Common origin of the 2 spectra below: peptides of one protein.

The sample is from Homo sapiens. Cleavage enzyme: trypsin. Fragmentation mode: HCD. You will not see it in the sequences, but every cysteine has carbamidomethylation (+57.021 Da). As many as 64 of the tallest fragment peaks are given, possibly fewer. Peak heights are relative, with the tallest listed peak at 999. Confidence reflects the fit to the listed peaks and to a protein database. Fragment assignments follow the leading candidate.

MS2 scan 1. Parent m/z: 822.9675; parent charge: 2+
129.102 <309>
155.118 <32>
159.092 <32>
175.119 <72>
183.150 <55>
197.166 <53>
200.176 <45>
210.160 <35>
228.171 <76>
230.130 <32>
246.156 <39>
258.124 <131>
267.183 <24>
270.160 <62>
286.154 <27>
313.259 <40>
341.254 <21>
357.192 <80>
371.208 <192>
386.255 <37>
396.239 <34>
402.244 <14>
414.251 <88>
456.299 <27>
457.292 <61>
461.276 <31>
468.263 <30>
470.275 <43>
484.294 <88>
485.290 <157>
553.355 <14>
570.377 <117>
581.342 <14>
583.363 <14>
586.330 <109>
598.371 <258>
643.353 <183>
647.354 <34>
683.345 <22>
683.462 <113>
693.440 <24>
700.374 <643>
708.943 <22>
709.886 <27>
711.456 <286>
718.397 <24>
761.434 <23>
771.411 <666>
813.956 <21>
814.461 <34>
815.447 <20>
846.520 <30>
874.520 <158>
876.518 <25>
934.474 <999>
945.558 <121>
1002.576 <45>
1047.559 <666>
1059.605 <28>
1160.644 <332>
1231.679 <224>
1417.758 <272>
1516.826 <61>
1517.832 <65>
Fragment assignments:
- y1, 175.119
- y2, 246.156
- y4, 402.244
- y6, 586.330
- y7, 643.353
- y8, 700.374
- y9, 771.411
- y10, 934.474
- y11, 1047.559
- y12, 1160.644
- y13, 1231.679
- y14, 1417.758
- y15, 1516.826
- b2, 228.171
- b3, 414.251
- b4, 485.290
- b5, 598.371
- b6, 711.456
- b7, 874.520
- b8, 945.558
- b9, 1002.576
- b10, 1059.605
- y8-NH3, 683.345
- b2-H2O, 210.160
- b3-H2O, 396.239
- b4-NH3, 468.263
- b5-NH3, 581.342
- b6-H2O, 693.440
- a2, 200.176
- a3, 386.255
- a4, 457.292
- a5, 570.377
- a6, 683.462
- a7, 846.520
- p-H2O++, 813.956
- internal WA-CO, 230.130
- internal WA, 258.124
- internal VW, 286.154
- internal VWA, 357.192
- internal WAL, 371.208
- internal ALLY, 461.276
- internal VWAL, 470.275
- internal WALL, 484.294
- imm. W, 159.092
- p-H2O++ isotope, 814.461
- y15 isotope, 1517.832
Proposed peptide: KVWALLYAGGPSGVAR
Confidence in the match: very strong
Other candidates: -

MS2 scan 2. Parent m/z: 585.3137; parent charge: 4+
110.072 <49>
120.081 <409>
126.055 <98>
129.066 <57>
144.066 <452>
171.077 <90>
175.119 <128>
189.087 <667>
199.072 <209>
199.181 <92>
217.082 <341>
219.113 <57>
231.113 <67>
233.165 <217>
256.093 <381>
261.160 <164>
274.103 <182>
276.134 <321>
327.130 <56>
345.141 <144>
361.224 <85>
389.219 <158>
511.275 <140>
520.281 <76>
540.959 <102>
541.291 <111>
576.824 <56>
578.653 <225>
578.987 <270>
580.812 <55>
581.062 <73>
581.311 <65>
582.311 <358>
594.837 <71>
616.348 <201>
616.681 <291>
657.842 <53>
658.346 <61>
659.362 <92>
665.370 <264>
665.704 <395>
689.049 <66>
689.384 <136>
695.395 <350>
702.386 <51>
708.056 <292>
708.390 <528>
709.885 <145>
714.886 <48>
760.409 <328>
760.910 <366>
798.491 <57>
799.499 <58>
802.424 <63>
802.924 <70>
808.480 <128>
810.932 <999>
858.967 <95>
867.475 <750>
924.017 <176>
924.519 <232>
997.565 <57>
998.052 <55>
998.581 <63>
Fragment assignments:
- y1, 175.119
- y4, 511.275
- y5, 582.311
- y6, 695.395
- y7, 808.480
- y10++, 594.837
- y11++, 659.362
- y12++, 709.885
- y13++, 760.409
- y14++, 810.932
- y14+++, 540.959
- y15++, 867.475
- y15+++, 578.653
- y16++, 924.017
- y16+++, 616.348
- y17+++, 665.370
- y18+++, 689.049
- y19+++, 708.056
- b2, 217.082
- b3, 274.103
- b4, 345.141
- y14-NH3++, 802.424
- y15-NH3++, 858.967
- b2-H2O, 199.072
- b3-H2O, 256.093
- b4-H2O, 327.130
- a2, 189.087
- p-H2O++++, 580.812
- p-NH3++++, 581.062
- internal GA, 129.066
- internal AF, 219.113
- internal FL-CO, 233.165
- internal FL, 261.160
- internal GAF, 276.134
- internal GAFL, 389.219
- imm. H, 110.072
- imm. F, 120.081
- y14+++ isotope, 541.291
- y15+++ isotope, 578.987
- p-NH3++++ isotope, 581.311
- y16+++ isotope, 616.681
- y17+++ isotope, 665.704
- y18+++ isotope, 689.384
- y19+++ isotope, 708.390
- y13++ isotope, 760.910
- y14-NH3++ isotope, 802.924
- y16++ isotope, 924.519
Proposed peptide: DTGAFLLTTTERSHLLAAQHR
Confidence in the match: very strong
Other candidates: -

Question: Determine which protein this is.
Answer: Docking protein 3 (DOK3, Q7L591).

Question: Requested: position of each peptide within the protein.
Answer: KVWALLYAGGPSGVAR (83-98), DTGAFLLTTTERSHLLAAQHR (147-167).

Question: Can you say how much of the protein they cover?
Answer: The peptides cover 37 of the 496 residues, i.e. 7%.